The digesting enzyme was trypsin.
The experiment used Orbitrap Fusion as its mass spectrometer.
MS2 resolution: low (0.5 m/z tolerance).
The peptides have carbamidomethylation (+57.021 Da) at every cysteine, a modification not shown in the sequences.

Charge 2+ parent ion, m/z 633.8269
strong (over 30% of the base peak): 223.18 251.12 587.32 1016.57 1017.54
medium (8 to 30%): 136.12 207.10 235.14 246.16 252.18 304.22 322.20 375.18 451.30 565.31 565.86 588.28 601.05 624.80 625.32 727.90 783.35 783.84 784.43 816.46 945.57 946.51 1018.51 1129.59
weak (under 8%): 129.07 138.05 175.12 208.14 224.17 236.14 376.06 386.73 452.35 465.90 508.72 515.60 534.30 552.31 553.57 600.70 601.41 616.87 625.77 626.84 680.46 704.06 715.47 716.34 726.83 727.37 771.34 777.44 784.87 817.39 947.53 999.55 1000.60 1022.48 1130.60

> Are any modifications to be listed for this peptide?
No, none to report.

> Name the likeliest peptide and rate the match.
HLAETKPDEAR [near certain]

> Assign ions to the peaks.
y1 = 175.12, a2 = 223.18, y2 = 246.16, b2 = 251.12, b3-18 = 304.22, b3 = 322.20, y3 = 375.18, y3+i = 376.06, b4 = 451.30, b4+i = 452.35, y9(2+) = 508.72, b5-18 = 534.30, b5 = 552.31, y10(2+) = 565.31, y5 = 587.32, y5+i = 588.28, parent-18(2+) = 624.80, b6 = 680.46, y6 = 715.47, y6+i = 716.34, b7 = 777.44, y7 = 816.46, y7+i = 817.39, y8 = 945.57, y9-17 = 999.55, y9 = 1016.57, y9+i = 1017.54, y10 = 1129.59, y10+i = 1130.60

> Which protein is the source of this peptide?
phenylalanine--tRNA ligase (Nmar_1489, A9A4T1), residues 311 to 321.

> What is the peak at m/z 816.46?
The identity of the m/z 816.46 peak is y7: the last 7 residues (TKPDEAR), charge 1+.

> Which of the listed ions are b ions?
b2, b3, b4, b5, b6 and b7.